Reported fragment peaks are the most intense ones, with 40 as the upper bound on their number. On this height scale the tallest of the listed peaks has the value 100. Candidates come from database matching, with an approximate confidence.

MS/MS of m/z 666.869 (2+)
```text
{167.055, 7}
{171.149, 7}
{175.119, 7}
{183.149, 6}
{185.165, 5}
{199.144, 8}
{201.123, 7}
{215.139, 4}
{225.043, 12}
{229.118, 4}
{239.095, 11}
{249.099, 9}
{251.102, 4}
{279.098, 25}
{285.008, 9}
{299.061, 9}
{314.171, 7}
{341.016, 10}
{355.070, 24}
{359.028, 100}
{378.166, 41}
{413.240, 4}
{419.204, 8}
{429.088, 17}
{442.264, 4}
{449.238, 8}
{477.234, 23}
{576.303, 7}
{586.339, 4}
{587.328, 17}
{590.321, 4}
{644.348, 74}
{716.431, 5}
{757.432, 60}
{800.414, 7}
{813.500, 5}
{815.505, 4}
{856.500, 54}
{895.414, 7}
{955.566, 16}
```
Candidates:
- YDVVVIGGGGAGLR [99%]
PTMs: none; Formula: C59H97N17O18; Intensity explained: 56%; Bonds covered: 7 of 13; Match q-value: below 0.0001; Source protein: Succinate dehydrogenase flavoprotein subunit (frdA, O66855); Taxon: Aquifex aeolicus; Neutral mass: 1331.723 Da; Stretches of unproven order: Y1-D2, G8-L13
Annotation:
ion	m/z
y1	175.119
y7	587.328
y8	644.348
y9	757.432
y10	856.500
y11	955.566
b2	279.098
b3	378.166
b4	477.234
b5	576.303
a2	251.102
a4	449.238
internal VV-CO	171.149
internal VV	199.144
internal DVV	314.171
internal DVVV	413.240

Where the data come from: Derived from Aquifex aeolicus. Sample conditions: strain: VF5; material: cells; medium: SME mineral medium with thiosulfate under H2/CO2; time: late exponential phase; extract: total protein extract (5% SDS), S-Trap digestion. The proteins had been digested by trypsin. Measured on Q Exactive (HCD).